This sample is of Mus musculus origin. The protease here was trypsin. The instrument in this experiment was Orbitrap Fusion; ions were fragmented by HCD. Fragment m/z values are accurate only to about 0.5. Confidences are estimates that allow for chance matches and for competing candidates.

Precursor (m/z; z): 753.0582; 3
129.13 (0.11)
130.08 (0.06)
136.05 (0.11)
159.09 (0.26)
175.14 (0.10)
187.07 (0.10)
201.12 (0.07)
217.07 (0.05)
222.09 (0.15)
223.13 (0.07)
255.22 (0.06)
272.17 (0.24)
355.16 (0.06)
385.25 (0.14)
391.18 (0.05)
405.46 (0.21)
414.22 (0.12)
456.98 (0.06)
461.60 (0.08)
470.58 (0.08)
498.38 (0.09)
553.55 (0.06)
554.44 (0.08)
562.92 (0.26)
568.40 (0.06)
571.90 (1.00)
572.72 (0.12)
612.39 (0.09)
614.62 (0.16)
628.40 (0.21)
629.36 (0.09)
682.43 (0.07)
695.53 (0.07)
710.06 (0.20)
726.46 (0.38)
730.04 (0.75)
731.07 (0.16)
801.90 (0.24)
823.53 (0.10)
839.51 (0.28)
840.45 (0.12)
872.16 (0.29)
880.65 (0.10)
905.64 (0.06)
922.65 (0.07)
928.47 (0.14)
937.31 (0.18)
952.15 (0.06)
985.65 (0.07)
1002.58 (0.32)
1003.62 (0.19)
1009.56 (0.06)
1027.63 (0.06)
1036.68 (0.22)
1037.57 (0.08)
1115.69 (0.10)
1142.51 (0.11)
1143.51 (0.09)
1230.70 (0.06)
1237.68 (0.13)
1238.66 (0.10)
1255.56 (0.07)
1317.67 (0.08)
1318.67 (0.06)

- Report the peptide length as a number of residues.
  The peptide is 19 residues long.

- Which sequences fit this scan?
  ESRDHTTLSDIYLNNIIPR, 99%

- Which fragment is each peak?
  136.05,imm Y
175.14,y(1)
187.07,b(3)^2
217.07,b(2)
255.22,y(2)-NH3
272.17,y(2)
355.16,b(3)-H2O
385.25,y(3)
414.22,b(7)^2
498.38,y(4)
562.92,b(10)-H2O^2
571.90,b(10)^2
612.39,y(5)
628.40,b(11)^2
710.06,b(12)^2 or y(18)^3
726.46,y(6)
823.53,b(14)^2
839.51,y(7)
840.45,y(7) 13C
880.65,b(15)^2
937.31,b(16)^2
985.65,y(8)-NH3
1002.58,y(8)
1003.62,y(8) 13C
1009.56,b(9)-H2O
1027.63,b(9)
1115.69,y(9)
1142.51,b(10)
1143.51,b(10) 13C
1230.70,y(10)
1255.56,b(11)
1317.67,y(11)
1318.67,y(11) 13C

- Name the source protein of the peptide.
  SLIT-ROBO Rho GTPase-activating protein 2 (Srgap2, Q91Z67), residues 109 to 127.